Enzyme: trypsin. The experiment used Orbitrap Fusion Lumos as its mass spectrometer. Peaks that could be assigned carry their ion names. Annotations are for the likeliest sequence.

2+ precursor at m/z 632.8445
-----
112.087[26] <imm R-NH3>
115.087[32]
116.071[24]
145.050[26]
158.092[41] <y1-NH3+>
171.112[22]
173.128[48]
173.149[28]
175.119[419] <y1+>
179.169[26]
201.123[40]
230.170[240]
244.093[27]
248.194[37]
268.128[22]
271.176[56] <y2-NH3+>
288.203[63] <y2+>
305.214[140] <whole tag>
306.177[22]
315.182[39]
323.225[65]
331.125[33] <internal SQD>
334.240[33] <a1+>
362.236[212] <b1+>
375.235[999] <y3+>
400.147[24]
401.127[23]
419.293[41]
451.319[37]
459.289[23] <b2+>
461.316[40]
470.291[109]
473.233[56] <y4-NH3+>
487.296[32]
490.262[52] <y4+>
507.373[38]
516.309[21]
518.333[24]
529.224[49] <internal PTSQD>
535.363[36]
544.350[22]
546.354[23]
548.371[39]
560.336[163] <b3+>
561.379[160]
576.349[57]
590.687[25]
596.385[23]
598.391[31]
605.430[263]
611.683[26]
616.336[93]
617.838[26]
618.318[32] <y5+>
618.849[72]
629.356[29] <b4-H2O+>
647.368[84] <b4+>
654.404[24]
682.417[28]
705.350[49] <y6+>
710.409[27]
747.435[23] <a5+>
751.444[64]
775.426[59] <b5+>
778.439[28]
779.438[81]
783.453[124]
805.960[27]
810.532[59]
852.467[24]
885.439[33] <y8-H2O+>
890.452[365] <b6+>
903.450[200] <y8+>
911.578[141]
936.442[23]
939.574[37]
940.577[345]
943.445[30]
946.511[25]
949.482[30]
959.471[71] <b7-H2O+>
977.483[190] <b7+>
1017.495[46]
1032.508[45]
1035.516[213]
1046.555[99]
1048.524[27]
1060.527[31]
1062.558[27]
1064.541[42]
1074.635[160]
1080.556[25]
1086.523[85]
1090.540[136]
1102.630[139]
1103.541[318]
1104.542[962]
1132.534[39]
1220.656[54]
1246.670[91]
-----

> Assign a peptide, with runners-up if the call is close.
[TMTpro]-GPTSQDSIR
Est. probability: 99%
Other candidates: none in contention

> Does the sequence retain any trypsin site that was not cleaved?
None.

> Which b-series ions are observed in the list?
b1, b2, b3, b4, b5, b6 and b7.